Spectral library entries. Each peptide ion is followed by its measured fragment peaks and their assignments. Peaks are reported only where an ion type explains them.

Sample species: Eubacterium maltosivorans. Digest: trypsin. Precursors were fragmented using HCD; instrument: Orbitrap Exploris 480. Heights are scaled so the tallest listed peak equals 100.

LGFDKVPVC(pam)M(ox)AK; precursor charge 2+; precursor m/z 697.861
104.053	4	M immonium
120.081	20	F immonium
129.102	24	y1-H2O
130.086	4	y1-NH3
143.118	2	a2
147.113	12	y1
171.113	7	b2
218.149	9	y2
244.130	8	internal DK
320.124	4	internal GFD
433.207	16	b4
481.759	3	y8^2
518.208	4	internal PVC(pam)M(ox)
539.227	12	y4
543.292	3	b5-H2O
561.307	12	b5
589.246	7	internal PVC(pam)M(ox)A
612.810	6	y10^2
632.371	4	a6
641.320	16	y11^2
642.359	9	b6-H2O
660.370	32	b6
735.351	100	y6
834.419	34	y7
856.504	4	b8
962.519	13	y8
1077.537	10	y9
P(correct): 0.85

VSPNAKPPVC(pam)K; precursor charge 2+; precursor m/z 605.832
147.113	9	y1
159.113	11	a2
187.108	9	b2
212.102	13	internal PN
283.140	15	internal PNA
321.159	13	y2
464.254	11	y8^2
504.274	12	y9-NH3^2
512.783	100	y9^2
556.299	30	y10^2
614.329	76	y5
742.436	9	y6
791.432	9	b8
813.452	14	y7
927.512	9	y8
1024.551	12	y9
P(correct): 0.90